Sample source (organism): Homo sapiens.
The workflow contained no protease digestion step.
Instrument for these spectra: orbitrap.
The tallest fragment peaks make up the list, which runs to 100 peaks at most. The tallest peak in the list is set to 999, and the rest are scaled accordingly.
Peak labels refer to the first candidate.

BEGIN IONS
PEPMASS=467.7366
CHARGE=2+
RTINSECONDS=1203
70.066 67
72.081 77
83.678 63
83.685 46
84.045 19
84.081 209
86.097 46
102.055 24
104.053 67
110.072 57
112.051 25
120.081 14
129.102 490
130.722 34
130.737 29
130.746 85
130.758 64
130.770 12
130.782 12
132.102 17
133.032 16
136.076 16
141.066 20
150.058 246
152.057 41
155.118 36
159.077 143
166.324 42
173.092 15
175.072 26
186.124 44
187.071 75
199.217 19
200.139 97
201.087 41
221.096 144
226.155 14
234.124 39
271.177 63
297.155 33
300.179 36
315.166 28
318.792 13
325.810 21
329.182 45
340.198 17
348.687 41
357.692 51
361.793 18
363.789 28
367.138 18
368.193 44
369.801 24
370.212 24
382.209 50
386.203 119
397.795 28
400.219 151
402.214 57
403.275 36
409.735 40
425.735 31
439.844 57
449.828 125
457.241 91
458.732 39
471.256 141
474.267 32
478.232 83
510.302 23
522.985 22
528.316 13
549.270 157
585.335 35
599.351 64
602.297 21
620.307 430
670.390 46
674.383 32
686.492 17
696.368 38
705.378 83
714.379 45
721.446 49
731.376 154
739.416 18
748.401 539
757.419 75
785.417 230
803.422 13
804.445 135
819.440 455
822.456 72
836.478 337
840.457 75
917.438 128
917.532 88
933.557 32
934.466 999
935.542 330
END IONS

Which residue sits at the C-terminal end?
M = methionine.

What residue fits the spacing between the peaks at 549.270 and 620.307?
gap=71.037; residue=alanine (A); residue mass=71.037

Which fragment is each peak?
150.058 (y1 +M), 221.096 (y2 +A), 478.232 (y4 +KE), 549.270 (y5 +A), 620.307 (y6 +A), 748.401 (y7 +K), 819.440 (y8 +A), 187.071 (b2 +DA), 315.166 (b3 +K), 386.203 (b4 +A), 457.241 (b5 +A), 585.335 (b6 +K), 714.379 (b7 +E), 357.692 (b7²⁺), 785.417 (b8 +A), 602.297 (y6-H2O), 731.376 (y7-NH3), 297.155 (b3-H2O), 368.193 (b4-H2O), 696.368 (b7-H2O), 348.687 (b7-H2O²⁺), 159.077 (a2), 757.419 (a8), 458.732 (prec-H2O²⁺), 934.466 (prec), 271.177 (AKA internal), 329.182 (AKE internal), 400.219 (AAKE internal), 84.045 (imm(E-H2O)), 84.081 (imm(K-NH3)), 102.055 (imm(E)), 104.053 (imm(M))

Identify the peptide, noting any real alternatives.
DAKAAKEAM
Posterior probability: 99%
Also possible: -

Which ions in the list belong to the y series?
y1, y2, y4, y5, y6, y7 and y8.

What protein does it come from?
Nucleolin (NCL, P19338), residues 622 to 630.

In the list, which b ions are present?
b2, b3, b4, b5, b6, b7 and b8.

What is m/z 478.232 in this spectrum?
What appears at m/z 478.232 is y4, namely the last 4 residues (KEAM), charge 1+.